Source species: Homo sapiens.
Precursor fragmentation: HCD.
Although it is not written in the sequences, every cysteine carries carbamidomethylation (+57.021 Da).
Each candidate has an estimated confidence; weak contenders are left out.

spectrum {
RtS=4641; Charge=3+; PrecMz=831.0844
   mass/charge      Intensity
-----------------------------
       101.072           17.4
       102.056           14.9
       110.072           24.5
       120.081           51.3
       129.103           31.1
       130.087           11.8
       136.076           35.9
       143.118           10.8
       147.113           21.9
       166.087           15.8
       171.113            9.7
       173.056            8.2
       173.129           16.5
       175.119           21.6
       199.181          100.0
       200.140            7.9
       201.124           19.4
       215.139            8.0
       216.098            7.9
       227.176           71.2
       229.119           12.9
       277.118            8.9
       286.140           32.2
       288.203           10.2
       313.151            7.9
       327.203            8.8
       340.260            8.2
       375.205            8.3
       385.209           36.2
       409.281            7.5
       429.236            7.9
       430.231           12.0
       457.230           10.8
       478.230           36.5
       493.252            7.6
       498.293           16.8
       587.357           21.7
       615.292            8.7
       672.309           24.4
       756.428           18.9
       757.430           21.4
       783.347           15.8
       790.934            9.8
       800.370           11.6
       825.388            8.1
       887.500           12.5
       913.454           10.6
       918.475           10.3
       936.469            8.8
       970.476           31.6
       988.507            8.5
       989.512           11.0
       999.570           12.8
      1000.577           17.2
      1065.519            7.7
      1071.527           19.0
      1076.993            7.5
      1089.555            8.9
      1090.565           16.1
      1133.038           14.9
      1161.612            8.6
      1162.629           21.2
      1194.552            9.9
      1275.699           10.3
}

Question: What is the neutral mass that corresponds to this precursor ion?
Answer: 2490.231 Da, from (m/z − 1.00728) × 3.

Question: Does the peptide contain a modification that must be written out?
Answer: No, nothing to report.

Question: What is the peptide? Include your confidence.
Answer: LILSLDKDTYEETGLQGHPSQF
Conf.: firm, 99%

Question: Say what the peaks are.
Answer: 199.181: a_2, 227.176: b_2, 120.081: immonium F, 478.230: y_4, 136.076: immonium Y, 970.476: y_9, 110.072: immonium H, 672.309: y_6, 1162.629: b_10, 201.124: internal LS, 1071.527: y_10, 101.072: immonium Q, 173.129: internal LS-CO, 166.087: y_1, 783.347: y_7-NH3, 102.056: immonium E, 1133.038: y_20^2, 229.119: internal LD, 999.570: b_9, 800.370: y_7, 143.118: internal GL-CO, 457.230: y_8^2, 913.454: y_8, 171.113: internal GL, 277.118: y_2-NH3, 615.292: y_5, 340.260: b_3, 216.098: internal SQ, 429.236: internal LSLD, 313.151: internal PSQ, 409.281: b_4-H2O

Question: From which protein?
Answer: Ribonuclease P protein subunit p40 (RPP40, O75818), residues 115 to 136.